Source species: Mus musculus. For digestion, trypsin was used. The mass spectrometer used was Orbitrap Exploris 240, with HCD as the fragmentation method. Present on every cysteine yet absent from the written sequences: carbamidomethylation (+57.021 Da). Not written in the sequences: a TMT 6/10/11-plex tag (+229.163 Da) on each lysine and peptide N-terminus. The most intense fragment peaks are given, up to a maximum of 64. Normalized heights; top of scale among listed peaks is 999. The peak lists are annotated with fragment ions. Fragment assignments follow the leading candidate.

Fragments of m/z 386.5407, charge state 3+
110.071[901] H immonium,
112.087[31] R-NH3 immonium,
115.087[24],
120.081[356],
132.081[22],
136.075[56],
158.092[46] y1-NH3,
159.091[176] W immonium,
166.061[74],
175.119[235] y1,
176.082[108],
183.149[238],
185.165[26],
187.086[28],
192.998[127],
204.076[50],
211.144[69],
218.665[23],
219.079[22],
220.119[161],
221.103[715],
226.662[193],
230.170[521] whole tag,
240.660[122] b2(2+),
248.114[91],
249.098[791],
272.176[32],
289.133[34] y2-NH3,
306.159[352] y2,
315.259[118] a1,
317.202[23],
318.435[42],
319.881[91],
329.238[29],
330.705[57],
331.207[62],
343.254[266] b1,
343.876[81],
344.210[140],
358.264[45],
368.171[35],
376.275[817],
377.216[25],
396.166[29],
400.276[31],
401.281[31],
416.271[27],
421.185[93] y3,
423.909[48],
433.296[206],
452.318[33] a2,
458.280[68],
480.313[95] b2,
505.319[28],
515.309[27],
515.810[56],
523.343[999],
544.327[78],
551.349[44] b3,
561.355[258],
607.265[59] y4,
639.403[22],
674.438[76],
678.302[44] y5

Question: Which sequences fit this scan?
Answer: IHAWDMR
Reliability: confident, 99%
Alternative assignments: none close

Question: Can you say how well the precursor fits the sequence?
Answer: Calc. m/z 386.5411, error -1.0 ppm.

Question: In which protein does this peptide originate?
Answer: Thimet oligopeptidase (Thop1, Q8C1A5), residues 332 to 338.